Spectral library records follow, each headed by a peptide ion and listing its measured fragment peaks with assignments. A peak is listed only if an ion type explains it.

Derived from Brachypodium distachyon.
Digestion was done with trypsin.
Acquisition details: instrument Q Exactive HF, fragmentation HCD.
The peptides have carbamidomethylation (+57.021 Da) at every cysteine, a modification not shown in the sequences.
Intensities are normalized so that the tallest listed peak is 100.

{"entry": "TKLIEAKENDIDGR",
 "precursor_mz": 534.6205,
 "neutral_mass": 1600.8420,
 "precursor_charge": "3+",
 "msms": [[158.093, 7, "y(1)-NH3"], [175.119, 38, "y(1)"], [212.139, 21, "b(2)-H2O"], [213.124, 7, "b(2)-NH3"], [230.150, 66, "b(2)"], [232.140, 100, "y(2)"], [325.223, 20, "b(3)-H2O"], [343.234, 30, "b(3)"], [347.167, 17, "y(3)"], [460.253, 23, "y(4)"], [509.251, 34, "y(9) 2+"], [564.768, 22, "y(10)-H2O 2+"], [573.771, 19, "y(10) 2+"], [575.282, 13, "y(5)"], [630.314, 29, "y(11) 2+"], [686.857, 38, "y(12) 2+"], [689.320, 35, "y(6)"], [818.364, 51, "y(7)"], [946.461, 17, "y(8)"], [1017.495, 19, "y(9)"], [1146.533, 18, "y(10)"]]}
Estimated confidence: 99%

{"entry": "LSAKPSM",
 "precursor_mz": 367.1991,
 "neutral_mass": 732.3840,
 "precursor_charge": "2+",
 "msms": [[131.082, 1, "internal SA-CO"], [150.058, 8, "y(1)"], [157.097, 5, "internal PS-CO"], [159.076, 1, "internal SA"], [167.081, 1, "internal PS-H2O"], [173.128, 25, "a(2)"], [183.113, 3, "b(2)-H2O"], [185.092, 22, "internal PS"], [200.139, 6, "internal AK"], [201.123, 11, "b(2)"], [226.155, 3, "internal KP"], [237.090, 11, "y(2)"], [254.149, 2, "b(3)-H2O"], [269.160, 2, "internal SAK-H2O"], [287.171, 10, "internal SAK"], [313.187, 1, "internal KPS"], [316.132, 5, "y(3)-H2O"], [334.143, 100, "y(3)"], [384.224, 5, "internal SAKP"], [444.227, 2, "y(4)-H2O"], [462.238, 13, "y(4)"], [533.276, 14, "y(5)"], [602.294, 3, "y(6)-H2O"], [620.307, 37, "y(6)"]]}
Estimated confidence: 99%

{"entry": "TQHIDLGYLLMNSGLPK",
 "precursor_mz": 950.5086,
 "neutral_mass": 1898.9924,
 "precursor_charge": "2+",
 "msms": [[110.072, 49, "imm(H)"], [129.102, 21, "y(1)-H2O"], [130.087, 4, "y(1)-NH3"], [136.076, 6, "imm(Y)"], [147.113, 14, "y(1)"], [223.155, 22, "internal HI-CO"], [226.155, 18, "y(2)-H2O"], [230.114, 8, "b(2)"], [244.166, 93, "y(2)"], [251.150, 20, "internal HI"], [349.161, 13, "b(3)-H2O"], [357.250, 5, "y(3)"], [366.178, 17, "internal HID"], [367.173, 100, "b(3)"], [414.272, 8, "y(4)"], [452.260, 9, "a(4)"], [479.262, 6, "internal HIDL"], [480.257, 22, "b(4)"], [501.304, 9, "y(5)"], [521.272, 4, "b(9) 2+"], [595.284, 25, "b(5)"], [615.347, 12, "y(6)"], [680.371, 4, "a(6)"], [690.353, 3, "b(6)-H2O"], [708.367, 15, "b(6)"], [746.385, 13, "y(7)"], [765.387, 7, "b(7)"], [835.953, 17, "y(15) 2+"], [859.473, 11, "y(8)"], [928.452, 14, "b(8)"], [972.555, 10, "y(9)"], [1041.531, 11, "b(9)"], [1135.623, 7, "y(10)"], [1154.624, 8, "b(10)"], [1192.640, 28, "y(11)"], [1305.731, 12, "y(12)"], [1399.707, 3, "b(12)"], [1420.750, 35, "y(13)"], [1533.835, 16, "y(14)"], [1543.743, 4, "b(14)"], [1656.850, 7, "b(15)"], [1670.890, 5, "y(15)"]]}
Estimated confidence: 99%

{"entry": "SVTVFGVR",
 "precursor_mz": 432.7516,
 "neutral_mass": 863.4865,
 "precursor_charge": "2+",
 "msms": [[120.081, 4, "imm(F)"], [158.092, 3, "y(1)-NH3"], [159.113, 100, "a(2)"], [173.129, 21, "internal VT-CO"], [175.119, 11, "y(1)"], [177.102, 2, "internal FG-CO"], [183.113, 2, "internal VT-H2O"], [187.108, 25, "b(2)"], [201.123, 9, "internal VT"], [205.097, 3, "internal FG"], [257.160, 2, "y(2)-NH3"], [270.145, 10, "b(3)-H2O"], [274.187, 1, "y(2)"], [288.156, 5, "b(3)"], [304.165, 3, "internal VFG"], [314.182, 4, "y(3)-NH3"], [331.209, 8, "y(3)"], [369.214, 2, "b(4)-H2O"], [405.215, 1, "internal TVFG"], [461.251, 5, "y(4)-NH3"], [478.277, 39, "y(4)"], [577.346, 13, "y(5)"], [660.385, 2, "y(6)-H2O"], [678.394, 57, "y(6)"]]}
Estimated confidence: 99%